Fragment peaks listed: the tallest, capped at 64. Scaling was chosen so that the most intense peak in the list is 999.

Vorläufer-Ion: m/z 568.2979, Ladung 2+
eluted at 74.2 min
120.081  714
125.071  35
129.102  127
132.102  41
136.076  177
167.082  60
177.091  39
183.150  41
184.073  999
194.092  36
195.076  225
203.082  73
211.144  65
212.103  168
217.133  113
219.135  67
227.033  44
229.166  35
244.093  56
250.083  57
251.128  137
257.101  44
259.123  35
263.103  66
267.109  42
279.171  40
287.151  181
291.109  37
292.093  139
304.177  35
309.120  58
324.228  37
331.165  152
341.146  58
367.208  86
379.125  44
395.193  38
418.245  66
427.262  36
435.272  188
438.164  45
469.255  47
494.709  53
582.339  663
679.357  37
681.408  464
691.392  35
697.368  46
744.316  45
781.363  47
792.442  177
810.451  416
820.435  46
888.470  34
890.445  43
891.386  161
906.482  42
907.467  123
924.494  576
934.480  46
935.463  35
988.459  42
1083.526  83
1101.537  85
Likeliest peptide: NPNEVFRFL (confidence 0.99)
Mods: none
Chemical formula: C53H78N14O14
Precursor mass error: -0.8 ppm
Backbone bonds with an ion: 7 of 8
Protein match: Ubiquitin carboxyl-terminal hydrolase 5 (USP5, P45974)
Fragment annotation:
* 120.081 = imm(F)
* 132.102 = y1
* 194.092 = b2-H2O
* 195.076 = b2-NH3
* 212.103 = b2
* 244.093 = int NE
* 279.171 = y2
* 304.177 = int FR
* 309.120 = b3-NH3
* 341.146 = int PNE
* 418.245 = y3-NH3
* 435.272 = y3
* 438.164 = b4-NH3
* 582.339 = y4
* 681.408 = y5
* 792.442 = y6-H2O
* 810.451 = y6
* 906.482 = y7-H2O
* 907.467 = y7-NH3
* 924.494 = y7

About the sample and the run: The sample was taken from Homo sapiens. Data were acquired on peptides that had not been treated with a protease. The data come from orbitrap.